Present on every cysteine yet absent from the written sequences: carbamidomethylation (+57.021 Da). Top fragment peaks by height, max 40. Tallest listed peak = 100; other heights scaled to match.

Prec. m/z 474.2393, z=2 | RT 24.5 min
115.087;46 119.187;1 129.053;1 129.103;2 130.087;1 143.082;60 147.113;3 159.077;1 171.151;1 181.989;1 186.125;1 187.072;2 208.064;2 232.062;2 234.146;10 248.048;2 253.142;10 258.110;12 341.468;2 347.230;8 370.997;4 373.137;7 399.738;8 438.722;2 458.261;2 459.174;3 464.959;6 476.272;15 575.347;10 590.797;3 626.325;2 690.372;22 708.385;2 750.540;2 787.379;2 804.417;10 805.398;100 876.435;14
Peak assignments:
| m/z | ion |
|---|---|
| 147.113 | y1 +K |
| 234.146 | y2 +S |
| 347.230 | y3 +L |
| 476.272 | y4 +Q[Deamidated] |
| 575.347 | y5 +V |
| 690.372 | y6 +D |
| 805.398 | y7 +D |
| 876.435 | y8 +A |
| 438.722 | y8++ |
| 143.082 | b2 +AA |
| 258.110 | b3 +D |
| 373.137 | b4 +D |
| 129.103 | y1-H2O |
| 130.087 | y1-NH3 |
| 458.261 | y4-H2O |
| 787.379 | y7-H2O |
| 115.087 | a2 |
| 159.077 | AD-CO internal |
| 187.072 | AD internal |
| 459.174 | DDVQ[Deamidated] internal |
Top candidate: AADDVQ[Deamidated]LSK 0.99
Mods: deamidation on Q6; Elemental formula: C39H66N10O17; Monoisotopic mass: 946.4607 Da; Precursor mass error: +3.5 ppm; Matched intensity: 84%; Bond coverage: 8 of 8; Source protein: Basal cell adhesion molecule (BCAM, P50895); Protein positions: 344-352; Precursor neutral mass: 946.464 Da

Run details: Biological source: Homo sapiens. For these spectra the fragmentation method was HCD.